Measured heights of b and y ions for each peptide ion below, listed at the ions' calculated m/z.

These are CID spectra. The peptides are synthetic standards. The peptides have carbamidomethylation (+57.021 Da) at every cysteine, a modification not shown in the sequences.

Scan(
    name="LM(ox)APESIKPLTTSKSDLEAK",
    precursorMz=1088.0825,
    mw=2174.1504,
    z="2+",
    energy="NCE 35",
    ions={1915.038: (1, "y18+"), 1844.001: (5, "y17+"), 1828.973: (3, "b17+"), 1746.948: (1, "y16+"), 1715.888: (13, "b16+"), 1617.906: (11, "y15+"), 1600.861: (1, "b15+"), 1530.874: (6, "y14+"), 1513.829: (7, "b14+"), 1417.790: (33, "y13+"), 1385.734: (4, "b13+"), 1298.702: (3, "b12+"), 1289.695: (100, "y12+"), 1197.655: (4, "b11+"), 1192.642: (3, "y11+"), 1096.607: (2, "b10+"), 1079.558: (23, "y10+"), 1031.540: (4, "y19++"), 1015.030: (23, "b19++"), 983.523: (9, "b9+"), 979.511: (30, "b18++"), 978.510: (8, "y9+"), 958.023: (45, "y18++"), 922.504: (55, "y17++"), 914.990: (3, "b17++"), 886.470: (7, "b8+"), 877.463: (7, "y8+"), 873.978: (2, "y16++"), 858.448: (7, "b16++"), 809.457: (8, "y15++"), 800.934: (4, "b15++"), 790.430: (4, "y7+"), 765.940: (1, "y14++"), 758.375: (18, "b7+"), 757.418: (1, "b14++"), 709.398: (2, "y13++"), 662.336: (10, "y6+"), 645.291: (5, "b6+"), 575.304: (3, "y5+"), 558.259: (4, "b5+"), 540.283: (2, "y10++"), 460.277: (11, "y4+"), 332.164: (2, "b3+")}
)

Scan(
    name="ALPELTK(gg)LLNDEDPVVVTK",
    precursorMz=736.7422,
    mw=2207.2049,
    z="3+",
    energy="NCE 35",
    ions={1115.558: (23, "y10+"), 1093.662: (8, "b9+"), 1012.549: (100, "y17++"), 1001.515: (15, "y9+"), 980.578: (15, "b8+"), 899.501: (15, "y15++"), 886.488: (15, "y8+"), 867.493: (8, "b7+"), 842.959: (15, "y14++"), 792.436: (23, "y13++"), 783.904: (8, "b13++"), 757.445: (23, "y7+"), 671.367: (15, "y12++"), 642.419: (23, "y6+"), 625.356: (15, "b6+"), 614.825: (23, "y11++"), 558.283: (15, "y10++"), 347.229: (8, "y3+"), 248.160: (15, "y2+")}
)

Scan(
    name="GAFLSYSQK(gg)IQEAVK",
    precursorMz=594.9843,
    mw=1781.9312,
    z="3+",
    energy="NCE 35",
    ions={854.404: (2, "b8+"), 827.944: (20, "y13++"), 818.920: (8, "b14++"), 769.386: (3, "b13++"), 754.409: (53, "y12++"), 726.346: (2, "b7+"), 697.867: (100, "y11++"), 687.404: (7, "y6+"), 669.346: (3, "b11++"), 654.351: (17, "y10++"), 639.314: (2, "b6+"), 605.317: (1, "b10++"), 574.320: (10, "y5+"), 572.820: (10, "y9++"), 548.775: (7, "b9++"), 529.304: (3, "y8++"), 476.250: (6, "b5+"), 465.274: (8, "y7++"), 446.261: (3, "y4+"), 389.218: (8, "b4+"), 344.205: (4, "y6++"), 276.134: (12, "b3+"), 246.181: (1, "y2+")}
)

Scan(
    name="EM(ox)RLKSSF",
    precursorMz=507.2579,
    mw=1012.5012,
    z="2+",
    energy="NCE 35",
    ions={761.397: (12, "b6+"), 737.430: (5, "y6+"), 674.365: (53, "b5+"), 581.329: (7, "y5+"), 546.270: (12, "b4+"), 468.245: (14, "y4+"), 442.737: (100, "y7++"), 433.186: (7, "b3+"), 424.718: (30, "b7++"), 381.202: (12, "b6++"), 369.219: (5, "y6++"), 340.150: (16, "y3+"), 337.686: (2, "b5++"), 253.118: (19, "y2+"), 166.086: (14, "y1+")}
)

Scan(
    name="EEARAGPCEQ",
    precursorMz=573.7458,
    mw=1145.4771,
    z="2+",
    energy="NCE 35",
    ions={1017.442: (1, "y9+"), 1000.415: (55, "b9+"), 888.399: (26, "y8+"), 871.373: (28, "b8+"), 817.362: (35, "y7+"), 711.342: (9, "b7+"), 661.261: (49, "y6+"), 614.289: (40, "b6+"), 590.224: (46, "y5+"), 557.268: (41, "b5+"), 533.202: (100, "y4+"), 509.225: (18, "y9++"), 500.711: (64, "b9++"), 486.231: (31, "b4+"), 444.703: (15, "y8++"), 436.150: (10, "y3+"), 409.185: (10, "y7++"), 356.175: (1, "b7++"), 330.130: (4, "b3+"), 276.119: (22, "y2+"), 259.092: (10, "b2+")}
)

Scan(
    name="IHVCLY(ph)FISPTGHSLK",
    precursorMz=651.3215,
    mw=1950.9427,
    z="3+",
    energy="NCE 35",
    ions={1213.547: (7, "b9+"), 1126.516: (19, "b8+"), 1086.594: (2, "y10+"), 1013.431: (44, "b7+"), 939.526: (7, "y9+"), 919.937: (23, "y15++"), 903.426: (7, "b15++"), 866.363: (24, "b6+"), 851.407: (100, "y14++"), 846.884: (4, "b14++"), 826.442: (64, "y8+"), 803.368: (8, "b13++"), 801.873: (26, "y13++"), 739.410: (60, "y7+"), 734.838: (1, "b12++"), 721.858: (7, "y12++"), 706.328: (2, "b11++"), 665.316: (2, "y11++"), 642.357: (46, "y6+"), 623.333: (33, "b5+"), 607.277: (28, "b9++"), 563.761: (7, "b8++"), 543.801: (4, "y10++"), 541.309: (9, "y5+"), 510.249: (3, "b4+"), 507.219: (11, "b7++"), 484.288: (3, "y4+"), 470.267: (8, "y9++"), 433.685: (8, "b6++"), 413.725: (39, "y8++"), 370.208: (34, "y7++"), 350.219: (10, "b3+"), 347.229: (4, "y3+"), 321.682: (3, "y6++"), 312.170: (4, "b5++"), 260.197: (2, "y2+"), 251.150: (14, "b2+"), 242.648: (3, "y4++")}
)

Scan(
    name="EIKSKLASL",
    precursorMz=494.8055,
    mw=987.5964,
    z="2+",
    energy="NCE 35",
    ions={857.509: (12, "b8+"), 770.477: (16, "b7+"), 746.477: (17, "y7+"), 699.440: (8, "b6+"), 618.382: (81, "y6+"), 586.356: (2, "b5+"), 531.350: (14, "y5+"), 458.261: (20, "b4+"), 430.284: (100, "y8++"), 429.258: (49, "b8++"), 403.255: (7, "y4+"), 385.742: (16, "b7++"), 373.742: (30, "y7++"), 371.229: (12, "b3+"), 350.224: (2, "b6++"), 309.695: (1, "y6++"), 293.682: (2, "b5++"), 290.171: (4, "y3+"), 243.134: (2, "b2+"), 229.634: (1, "b4++"), 219.134: (29, "y2+")}
)

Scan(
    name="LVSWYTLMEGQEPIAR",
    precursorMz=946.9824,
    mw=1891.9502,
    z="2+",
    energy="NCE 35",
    ions={1718.846: (10, "b15+"), 1680.805: (3, "y14+"), 1647.809: (14, "b14+"), 1593.773: (1, "y13+"), 1437.672: (64, "b12+"), 1407.694: (21, "y12+"), 1308.629: (28, "b11+"), 1244.630: (48, "y11+"), 1180.571: (10, "b10+"), 1143.583: (24, "y10+"), 1123.549: (35, "b9+"), 1030.499: (72, "y9+"), 994.507: (15, "b8+"), 899.458: (68, "y8+"), 890.440: (8, "y15++"), 863.466: (19, "b7+"), 840.906: (14, "y14++"), 797.390: (9, "y13++"), 770.416: (100, "y7+"), 750.382: (7, "b6+"), 713.394: (19, "y6+"), 704.350: (4, "y12++"), 649.334: (6, "b5+"), 585.336: (39, "y5+"), 486.271: (2, "b4+"), 456.293: (69, "y4+")}
)